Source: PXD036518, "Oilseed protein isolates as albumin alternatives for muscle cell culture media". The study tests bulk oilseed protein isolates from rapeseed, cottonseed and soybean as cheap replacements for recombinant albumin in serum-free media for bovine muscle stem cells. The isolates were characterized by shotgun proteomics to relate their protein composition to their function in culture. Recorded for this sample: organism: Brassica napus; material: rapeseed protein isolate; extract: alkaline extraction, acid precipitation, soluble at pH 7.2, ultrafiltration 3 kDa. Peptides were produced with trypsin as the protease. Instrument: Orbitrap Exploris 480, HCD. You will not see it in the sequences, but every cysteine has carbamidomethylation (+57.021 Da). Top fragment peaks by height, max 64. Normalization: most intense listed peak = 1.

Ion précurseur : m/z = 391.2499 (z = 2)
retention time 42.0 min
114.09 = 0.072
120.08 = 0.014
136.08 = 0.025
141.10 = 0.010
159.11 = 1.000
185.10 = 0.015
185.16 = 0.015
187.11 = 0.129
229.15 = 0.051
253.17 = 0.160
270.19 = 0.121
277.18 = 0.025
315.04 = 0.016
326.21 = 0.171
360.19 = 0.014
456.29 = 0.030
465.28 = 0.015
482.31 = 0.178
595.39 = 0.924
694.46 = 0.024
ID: LVSPPLR
P(correct): 50%
Other candidates: none in contention
Neutral mass: 780.485 Da
Identified fragments: 185.16 -> a2; 270.19 -> y2-H2O; 465.28 -> y4-NH3; 482.31 -> y4